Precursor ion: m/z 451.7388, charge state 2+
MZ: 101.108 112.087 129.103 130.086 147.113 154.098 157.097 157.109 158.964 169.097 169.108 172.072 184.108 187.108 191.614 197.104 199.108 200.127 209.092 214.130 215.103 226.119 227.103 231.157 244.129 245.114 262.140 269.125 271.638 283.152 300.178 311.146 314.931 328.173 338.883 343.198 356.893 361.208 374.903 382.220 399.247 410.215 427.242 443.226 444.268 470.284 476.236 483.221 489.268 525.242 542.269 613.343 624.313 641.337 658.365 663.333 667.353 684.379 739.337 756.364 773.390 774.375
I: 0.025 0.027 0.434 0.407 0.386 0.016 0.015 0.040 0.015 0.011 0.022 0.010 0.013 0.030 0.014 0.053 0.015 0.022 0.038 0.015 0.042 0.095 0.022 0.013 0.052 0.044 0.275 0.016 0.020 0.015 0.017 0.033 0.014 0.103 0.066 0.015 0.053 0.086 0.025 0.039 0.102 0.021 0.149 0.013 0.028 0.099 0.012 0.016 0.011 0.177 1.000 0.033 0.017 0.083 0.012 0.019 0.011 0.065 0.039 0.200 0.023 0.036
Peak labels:
ion	m/z
y1 +K	147.113
y2 +D	262.140
y3 +V	361.208
y4 +D	476.236
b2 +RG	214.130
b3 +N	328.173
b4 +V	427.242
b5 +D	542.269
b5++	271.638
b6 +V	641.337
b7 +D	756.364
y1-H2O	129.103
y1-NH3	130.086
y2-H2O	244.129
y2-NH3	245.114
y3-H2O	343.198
b2-NH3	197.104
b3-NH3	311.146
b4-NH3	410.215
b5-NH3	525.242
b6-NH3	624.313
b7-NH3	739.337
a3	300.178
a4	399.247
a6	613.343
precursor-NH3++	443.226
internal GN	172.072
internal VD-CO	187.108
internal VD	215.103
imm(K)	101.108
imm(R-NH3)	112.087
Leading candidate: RGNVDVDK
Conf.: firm
Competing matches: none in contention
PTMs: none
Elemental formula: C36H63N13O14
Precursor error: +1.4 ppm
Share of listed intensity explained: 81%
Bonds covered: 6 of 7
Protein match: Alpha-2u globulin (Mup5, Q9JJI2)
Location: 26-33
Residues the ladder does not order: R1-G2

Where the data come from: Taxonomy: Rattus norvegicus. Scent marks, urine or clitoral gland extracts diluted in 25 mM ammonium bicarbonate, in-solution trypsin digestion; nanoLC C18 (50 cm) 3-40% acetonitrile gradient, Q Exactive or Q Exactive HF, DDA top-10 HCD, label-free quantification. The digesting enzyme was trypsin.